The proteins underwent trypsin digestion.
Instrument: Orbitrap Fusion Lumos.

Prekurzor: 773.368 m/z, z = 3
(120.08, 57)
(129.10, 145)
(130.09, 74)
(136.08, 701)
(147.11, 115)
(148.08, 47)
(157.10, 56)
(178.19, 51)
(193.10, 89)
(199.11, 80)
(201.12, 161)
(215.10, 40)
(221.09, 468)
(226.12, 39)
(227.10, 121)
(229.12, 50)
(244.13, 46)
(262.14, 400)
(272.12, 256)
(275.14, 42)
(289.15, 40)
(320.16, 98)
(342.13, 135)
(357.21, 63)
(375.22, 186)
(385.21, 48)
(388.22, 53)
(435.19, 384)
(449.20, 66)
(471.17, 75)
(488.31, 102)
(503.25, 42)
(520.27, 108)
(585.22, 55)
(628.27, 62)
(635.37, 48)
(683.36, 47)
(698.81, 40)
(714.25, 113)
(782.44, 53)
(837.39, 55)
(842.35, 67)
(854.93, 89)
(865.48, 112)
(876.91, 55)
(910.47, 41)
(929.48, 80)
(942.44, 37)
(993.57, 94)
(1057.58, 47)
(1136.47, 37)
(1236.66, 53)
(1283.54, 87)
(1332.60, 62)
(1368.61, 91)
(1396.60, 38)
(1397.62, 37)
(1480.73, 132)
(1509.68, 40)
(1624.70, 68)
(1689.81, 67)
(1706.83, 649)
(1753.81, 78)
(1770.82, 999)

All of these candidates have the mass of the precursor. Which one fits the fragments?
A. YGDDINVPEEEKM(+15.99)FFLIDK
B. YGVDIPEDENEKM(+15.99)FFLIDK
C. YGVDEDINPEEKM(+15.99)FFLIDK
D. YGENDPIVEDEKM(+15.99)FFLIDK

YGVDIPEDENEKM(+15.99)FFLIDK, choice B. Totals of matched b and y ions: 10 for A, 15 for B, 13 for C and 10 for D.

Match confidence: almost certain
Assigned peaks:
mz,ion
147.11,y1
262.14,y2
375.22,y3
488.31,y4
635.37,y5
782.44,y6
929.48,y7
1057.58,y8
837.39,y13^2
1770.82,y14
942.44,y15^2
221.09,b2
320.16,b3
435.19,b4
842.35,b14^2
129.10,y1-H2O
130.09,y1-NH3
244.13,y2-H2O
357.21,y3-H2O
865.48,y7-CH4SO
993.57,y8-CH4SO
1236.66,y10-CH4SO
1480.73,y12-CH4SO
1706.83,y14-CH4SO
1753.81,y14-NH3
876.91,y14-H2O^2
193.10,a2
157.10,int. GV
199.11,int. PE-CO
201.12,int. DI-CO
215.10,int. VD
227.10,int. PE
229.12,int. DI
272.12,int. GVD
342.13,int. PED
385.21,int. GVDI
471.17,int. PEDE
585.22,int. PEDEN
120.08,imm(F)
136.08,imm(Y)